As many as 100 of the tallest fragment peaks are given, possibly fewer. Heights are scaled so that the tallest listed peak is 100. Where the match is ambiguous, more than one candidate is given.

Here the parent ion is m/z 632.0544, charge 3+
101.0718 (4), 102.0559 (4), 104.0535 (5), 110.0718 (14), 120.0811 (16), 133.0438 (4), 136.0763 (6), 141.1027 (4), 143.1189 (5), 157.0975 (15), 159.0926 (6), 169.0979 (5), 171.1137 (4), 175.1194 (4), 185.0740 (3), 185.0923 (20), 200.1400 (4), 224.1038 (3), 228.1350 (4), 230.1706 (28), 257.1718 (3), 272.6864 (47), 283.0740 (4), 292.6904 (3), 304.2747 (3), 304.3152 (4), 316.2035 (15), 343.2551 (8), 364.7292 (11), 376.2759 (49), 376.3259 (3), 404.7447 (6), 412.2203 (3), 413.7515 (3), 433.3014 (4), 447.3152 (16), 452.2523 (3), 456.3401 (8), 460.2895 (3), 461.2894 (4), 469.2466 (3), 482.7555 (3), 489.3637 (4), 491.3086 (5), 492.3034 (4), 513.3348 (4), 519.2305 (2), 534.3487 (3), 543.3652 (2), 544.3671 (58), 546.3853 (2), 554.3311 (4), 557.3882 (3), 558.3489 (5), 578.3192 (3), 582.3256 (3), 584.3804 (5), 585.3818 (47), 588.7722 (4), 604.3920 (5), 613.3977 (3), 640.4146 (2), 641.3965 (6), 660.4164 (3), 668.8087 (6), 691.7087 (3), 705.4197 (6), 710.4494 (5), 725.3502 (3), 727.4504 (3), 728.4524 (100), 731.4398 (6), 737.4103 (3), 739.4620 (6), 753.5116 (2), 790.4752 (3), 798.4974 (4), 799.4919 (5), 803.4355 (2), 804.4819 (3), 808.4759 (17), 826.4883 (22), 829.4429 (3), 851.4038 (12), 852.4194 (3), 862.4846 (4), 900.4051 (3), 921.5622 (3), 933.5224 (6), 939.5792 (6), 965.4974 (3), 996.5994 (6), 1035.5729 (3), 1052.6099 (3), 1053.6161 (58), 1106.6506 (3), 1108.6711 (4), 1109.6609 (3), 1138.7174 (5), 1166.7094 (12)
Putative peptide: (+229.16)-LLEPGSLGGIPSPAK(+229.16) - near certain, 99%
Calculated monoisotopic mass: 1893.1341 Da; Mass error: +3.8 ppm; Explained intensity: 67%; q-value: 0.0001; Taxon: Rattus norvegicus; Precursor neutral mass: 1893.141 Da; Order taken from the database: P4-G5
Fragment matches:
| m/z | ion |
|---|---|
| 376.2759 | y1 |
| 447.3152 | y2 |
| 544.3671 | y3 |
| 272.6864 | y3++ |
| 316.2035 | y4++ |
| 728.4524 | y5 |
| 364.7292 | y5++ |
| 343.2551 | b1 |
| 456.3401 | b2 |
| 585.3818 | b3 |
| 739.4620 | b5 |
| 826.4883 | b6 |
| 939.5792 | b7 |
| 996.5994 | b8 |
| 1053.6161 | b9 |
| 1166.7094 | b10 |
| 710.4494 | y5-H2O |
| 808.4759 | b6-H2O |
| 921.5622 | b7-H2O |
| 557.3882 | a3 |
| 798.4974 | a6 |
| 141.1027 | internal-PA-CO |
| 143.1189 | internal-LG-CO |
| 157.0975 | internal-PS-CO |
| 169.0979 | internal-PA |
| 171.1137 | internal-LG |
| 185.0923 | internal-PS |
| 228.1350 | internal-LGG |
| 412.2203 | internal-PGSLG |
| 102.0559 | immonium E |
| 230.1706 | cleaved tag |

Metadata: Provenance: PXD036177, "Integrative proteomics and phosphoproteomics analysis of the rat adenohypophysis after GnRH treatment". The sample analysed here came from Rattus norvegicus. Conditions of this sample: material: adenohypophysis; multiplexed conditions: negative control and GnRH (gonadorelin) treated. The peptides come from proteins digested with trypsin. Instrument and fragmentation method: Q Exactive HF, HCD.